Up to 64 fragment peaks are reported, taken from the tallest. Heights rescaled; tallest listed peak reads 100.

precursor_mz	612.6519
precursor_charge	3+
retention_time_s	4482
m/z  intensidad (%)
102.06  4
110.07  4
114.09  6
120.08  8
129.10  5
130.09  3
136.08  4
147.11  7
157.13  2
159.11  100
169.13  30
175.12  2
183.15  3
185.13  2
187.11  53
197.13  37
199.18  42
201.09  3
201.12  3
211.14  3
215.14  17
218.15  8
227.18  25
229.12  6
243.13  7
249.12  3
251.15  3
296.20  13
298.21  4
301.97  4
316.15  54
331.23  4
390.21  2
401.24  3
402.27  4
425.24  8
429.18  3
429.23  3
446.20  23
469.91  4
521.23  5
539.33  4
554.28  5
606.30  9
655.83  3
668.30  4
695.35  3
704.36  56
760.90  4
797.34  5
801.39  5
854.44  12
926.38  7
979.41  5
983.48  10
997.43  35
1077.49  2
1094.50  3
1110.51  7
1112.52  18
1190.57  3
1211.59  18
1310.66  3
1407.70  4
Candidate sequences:
  SVEIPVVEEGEEHALAK, 99%
Modified residues: none | Elemental formula: C80H130N20O29 | Calculated monoisotopic mass: 1834.9313 Da | Precursor mass error: +1.4 ppm | Backbone bonds with an ion: 13 of 16 | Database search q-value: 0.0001 | Measured neutral mass: 1834.934 Da | Order not shown by the fragments: S1-V2, G10-E12
Peak labels:
102.06	immonium E
110.07	immonium H
129.10	y1-H2O
130.09	y1-NH3
147.11	y1
157.13	internal AL-CO
159.11	a2
169.13	internal PV-CO
183.15	internal IP-CO
185.13	internal AL
187.11	b2
197.13	internal PV
201.12	y2-NH3
211.14	internal IP
215.14	internal EI-CO
218.15	y2
229.12	internal VE
243.13	internal EI
296.20	internal PVV
316.15	b3
331.23	y3
390.21	y7-H2O++
401.24	a4
402.27	y4
425.24	internal PVVE
429.23	b4
539.33	y5
554.28	internal PVVEE
606.30	y11++
655.83	y12++
695.35	y13-H2O++
704.36	y13++
760.90	y14++
854.44	y8
983.48	y9
1094.50	y10-H2O
1112.52	y10
1211.59	y11
1310.66	y12
1407.70	y13

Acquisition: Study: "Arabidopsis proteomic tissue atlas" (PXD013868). The biological material was derived from Arabidopsis thaliana. The sample: strain: Columbia-0; genotype: wild type. Protease for the digest: trypsin. Which instrument and fragmentation? Q Exactive HF and HCD.